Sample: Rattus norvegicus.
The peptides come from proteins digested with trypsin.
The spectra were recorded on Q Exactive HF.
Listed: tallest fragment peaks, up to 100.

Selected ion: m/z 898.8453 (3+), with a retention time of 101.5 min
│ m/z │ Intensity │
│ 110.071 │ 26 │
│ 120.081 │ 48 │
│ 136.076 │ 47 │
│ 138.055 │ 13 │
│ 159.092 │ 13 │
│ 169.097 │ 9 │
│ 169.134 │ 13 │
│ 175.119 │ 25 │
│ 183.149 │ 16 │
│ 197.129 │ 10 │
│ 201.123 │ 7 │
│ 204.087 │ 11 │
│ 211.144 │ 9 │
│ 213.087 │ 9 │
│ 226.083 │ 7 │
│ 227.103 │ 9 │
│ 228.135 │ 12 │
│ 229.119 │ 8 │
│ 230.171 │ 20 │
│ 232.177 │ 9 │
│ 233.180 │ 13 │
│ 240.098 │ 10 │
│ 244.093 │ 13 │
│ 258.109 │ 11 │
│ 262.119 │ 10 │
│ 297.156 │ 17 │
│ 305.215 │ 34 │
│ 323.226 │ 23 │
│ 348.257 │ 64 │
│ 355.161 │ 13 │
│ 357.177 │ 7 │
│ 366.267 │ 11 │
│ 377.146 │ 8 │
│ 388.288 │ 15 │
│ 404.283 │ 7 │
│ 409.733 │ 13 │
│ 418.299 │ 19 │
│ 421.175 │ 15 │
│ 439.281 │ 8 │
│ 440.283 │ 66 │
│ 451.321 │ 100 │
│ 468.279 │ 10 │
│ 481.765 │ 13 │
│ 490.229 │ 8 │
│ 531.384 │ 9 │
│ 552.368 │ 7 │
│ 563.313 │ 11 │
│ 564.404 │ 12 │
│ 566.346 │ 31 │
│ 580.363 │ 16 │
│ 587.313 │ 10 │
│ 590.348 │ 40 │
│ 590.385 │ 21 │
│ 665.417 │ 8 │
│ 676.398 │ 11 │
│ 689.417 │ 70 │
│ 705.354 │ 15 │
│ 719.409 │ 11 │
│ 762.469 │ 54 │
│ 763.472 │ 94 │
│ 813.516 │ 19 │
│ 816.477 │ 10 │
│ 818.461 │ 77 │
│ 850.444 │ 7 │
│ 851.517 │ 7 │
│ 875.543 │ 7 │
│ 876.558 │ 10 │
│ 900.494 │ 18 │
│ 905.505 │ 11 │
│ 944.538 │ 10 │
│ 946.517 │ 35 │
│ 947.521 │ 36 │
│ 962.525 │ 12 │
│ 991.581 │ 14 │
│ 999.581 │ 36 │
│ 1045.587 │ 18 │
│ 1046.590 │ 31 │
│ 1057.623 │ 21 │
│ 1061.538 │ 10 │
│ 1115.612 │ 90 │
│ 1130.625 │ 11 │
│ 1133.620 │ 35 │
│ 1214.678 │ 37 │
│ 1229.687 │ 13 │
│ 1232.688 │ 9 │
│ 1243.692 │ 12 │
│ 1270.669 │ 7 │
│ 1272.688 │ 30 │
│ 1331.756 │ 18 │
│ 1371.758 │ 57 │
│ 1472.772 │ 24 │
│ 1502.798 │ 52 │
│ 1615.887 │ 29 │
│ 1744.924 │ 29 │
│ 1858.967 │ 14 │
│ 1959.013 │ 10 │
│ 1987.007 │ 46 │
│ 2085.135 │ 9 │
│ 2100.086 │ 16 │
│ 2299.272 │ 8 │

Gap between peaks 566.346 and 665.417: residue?
A difference of 99.071 is observed; it matches valine (V), residue mass 99.068.

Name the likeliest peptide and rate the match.
[+304.2071]-GIDVEQVSVVINFDLPVDK[+304.2071]
Chance of being right: 98%
Other possibilities: none found

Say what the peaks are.
120.081 imm(F)
305.215 tag ion
357.177 int(VEQ)
377.146 int(NFD)
451.321 y1
490.229 int(INFD)
566.346 y2
590.348 b3
665.417 y3
689.417 b4
762.469 y4
816.477 y12-18^2
818.461 b5
946.517 b6
947.521 b6 M+1
1045.587 b7

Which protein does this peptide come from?
RNA helicase (Ddx19b, A0A8I6GAE6), residues 409 to 427; the same sequence is also encoded elsewhere (other genes: 3).